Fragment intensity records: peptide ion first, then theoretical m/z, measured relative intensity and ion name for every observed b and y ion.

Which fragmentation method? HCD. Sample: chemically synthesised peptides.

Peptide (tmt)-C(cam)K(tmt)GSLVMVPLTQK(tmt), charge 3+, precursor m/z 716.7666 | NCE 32
376.276=1500 (y1)
402.744=100 (b3^2+)
408.263=1899 (y5^2+)
446.260=600 (b4^2+)
457.797=200 (y6^2+)
502.802=2099 (b5^2+)
504.334=800 (y2)
552.336=5297 (b6^2+)
605.382=2099 (y3)
617.856=9999 (b7^2+)
667.390=6801 (b8^2+)
718.466=700 (y4)
772.459=500 (b10^2+)
815.519=7797 (y5)
914.587=700 (y6)
1004.596=300 (b5)
1045.628=600 (y7)
1103.665=600 (b6)
1144.696=200 (y8)
1234.705=1000 (b7)
1333.774=1000 (b8)

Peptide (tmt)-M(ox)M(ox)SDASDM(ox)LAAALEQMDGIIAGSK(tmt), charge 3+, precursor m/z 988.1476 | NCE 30
376.276=2978 (y1)
377.206=213 (b1)
463.308=1915 (y2)
520.329=9999 (y3)
524.241=213 (b2)
591.366=7763 (y4)
611.273=213 (b3)
704.450=8617 (y5)
726.300=851 (b4)
797.337=1383 (b5)
817.534=851 (y6)
874.556=3403 (y7)
884.369=319 (b6)
982.523=851 (y17^2+)
989.583=3403 (y8)
999.396=1277 (b7)
1120.623=2446 (y9)
1146.432=1277 (b8)
1248.682=1489 (y10)
1259.516=1064 (b9)
1330.553=2340 (b10)
1377.724=1489 (y11)
1401.590=2766 (b11)
1472.627=2446 (b12)
1490.809=851 (y12)
1561.846=319 (y13)
1585.711=1277 (b13)
1632.883=319 (y14)
1714.754=851 (b14)

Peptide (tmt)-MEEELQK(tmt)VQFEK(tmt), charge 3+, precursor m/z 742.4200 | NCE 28
361.211=1538 (b1)
376.276=3515 (y1)
490.253=1867 (b2)
505.318=1538 (y2)
618.889=2636 (y6^2+)
619.296=989 (b3)
652.387=2966 (y3)
673.873=6371 (b7^2+)
682.919=2197 (y7^2+)
723.407=9999 (b8^2+)
739.461=4174 (y8^2+)
748.339=2417 (b4)
780.445=4614 (y4)
787.437=4943 (b9^2+)
803.982=2197 (y9^2+)
860.971=1758 (b10^2+)
868.503=3186 (y10^2+)
879.514=1867 (y5)
925.492=2856 (b11^2+)
933.025=2197 (y11^2+)
989.481=769 (b6)

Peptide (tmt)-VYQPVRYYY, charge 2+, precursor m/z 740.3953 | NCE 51
182.081=500 (y1)
329.239=9999 (b1)
345.145=800 (y2)
492.302=9599 (b2)
620.361=7699 (b3)
664.309=300 (y4)
717.413=200 (b4)
816.482=300 (b5)
860.430=500 (y6)
988.489=300 (y7)

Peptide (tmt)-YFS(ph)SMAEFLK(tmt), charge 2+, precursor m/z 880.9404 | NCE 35
376.276=9999 (y1)
393.234=8100 (b1)
489.360=3899 (y2)
540.302=3401 (b2)
636.428=3999 (y3)
765.471=1800 (y4)
836.508=2900 (y5)
967.548=1200 (y6)
996.410=700 (b6)
1054.580=2300 (y7)
1125.453=600 (b7)

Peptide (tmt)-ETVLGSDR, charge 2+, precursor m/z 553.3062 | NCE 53
175.119=9999 (y1)
290.146=700 (y2)
359.213=5097 (b1)
377.178=300 (y3)
434.199=900 (y4)
460.260=7597 (b2)
547.283=600 (y5)
559.329=3701 (b3)
646.352=300 (y6)
672.413=700 (b4)
729.434=400 (b5)
747.400=500 (y7)

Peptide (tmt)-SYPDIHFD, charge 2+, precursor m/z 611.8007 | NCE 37
281.113=300 (y2)
317.202=500 (b1)
418.172=700 (y3)
471.748=300 (b6^2+)
480.266=1400 (b2)
531.256=100 (y4)
692.345=9999 (b4)
805.429=3501 (b5)

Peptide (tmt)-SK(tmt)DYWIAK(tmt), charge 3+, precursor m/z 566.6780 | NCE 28
376.276=1400 (y1)
395.247=9999 (b3^2+)
447.313=2900 (y2)
476.779=1500 (b4^2+)
560.397=1700 (y3)
569.818=3100 (b5^2+)
626.361=2800 (b6^2+)
661.879=1000 (b7^2+)
746.476=800 (y4)
909.540=3000 (y5)

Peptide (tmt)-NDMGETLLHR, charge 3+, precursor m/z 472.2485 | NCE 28
156.593=600 (y2^2+)
175.119=2400 (y1)
213.135=1000 (y3^2+)
269.677=1300 (y4^2+)
312.178=4199 (y2)
320.200=2199 (y5^2+)
344.213=400 (b1)
384.722=500 (y6^2+)
413.233=800 (y7^2+)
425.262=9999 (y3)
459.240=8798 (b2)
478.753=600 (y8^2+)
538.346=5297 (y4)
590.281=3601 (b3)
620.813=200 (b9^2+)
639.394=5600 (y5)
647.302=5800 (b4)
768.436=1000 (y6)
776.345=5600 (b5)
825.458=2199 (y7)
877.392=2800 (b6)
990.476=800 (b7)
1103.560=400 (b8)